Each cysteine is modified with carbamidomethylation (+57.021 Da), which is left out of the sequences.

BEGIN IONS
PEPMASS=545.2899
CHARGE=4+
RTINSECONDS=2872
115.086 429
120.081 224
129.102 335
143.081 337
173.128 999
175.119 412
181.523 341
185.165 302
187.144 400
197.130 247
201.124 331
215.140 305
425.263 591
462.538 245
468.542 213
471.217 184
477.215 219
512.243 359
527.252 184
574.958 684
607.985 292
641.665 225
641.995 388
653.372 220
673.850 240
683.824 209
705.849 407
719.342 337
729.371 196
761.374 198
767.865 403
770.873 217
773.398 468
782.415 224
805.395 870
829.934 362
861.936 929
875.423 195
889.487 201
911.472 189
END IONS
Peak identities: 175.119 -> y1, 425.263 -> y3, 653.372 -> y5, 782.415 -> y6, 705.849 -> y11++, 805.395 -> y13++, 861.936 -> y14++, 574.958 -> y14+++, 911.472 -> y15++, 607.985 -> y15+++, 641.665 -> y16+++, 143.081 -> b2, 673.850 -> y11-CH4SO++, 761.374 -> y12-NH3++, 773.398 -> y13-CH4SO++, 829.934 -> y14-CH4SO++, 115.086 -> a2, 173.128 -> internal TV-CO, 187.144 -> internal LT-CO, 197.130 -> internal LT-H2O, 201.124 -> internal TV, 215.140 -> internal LT, 641.995 -> y16+++ 13C
Top candidate: AALTVIAQHM[+15.9949]SEKEIDHLR, high, 99%
PTMs: oxidation on M10; Molecular formula: C93H156N28O30S; Calculated monoisotopic mass: 2177.1263 Da; Error: +1.9 ppm; Bond coverage: 10 of 18; Protein match: Calcium-dependent protein kinase 1 (CDPK2A, S8F5F3); Protein positions: 562-580; Organism: Toxoplasma gondii; Neutral mass: 2177.130 Da; Residues the ladder does not order: A7-Q8, H9-K13, I15-D16, H17-L18

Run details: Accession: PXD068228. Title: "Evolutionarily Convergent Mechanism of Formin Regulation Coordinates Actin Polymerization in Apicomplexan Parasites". Source organism: Toxoplasma gondii ME49. Sample details: strain: ME49; extract: in-gel tryptic digest. Digestion: trypsin. Spectrometer: Orbitrap Eclipse.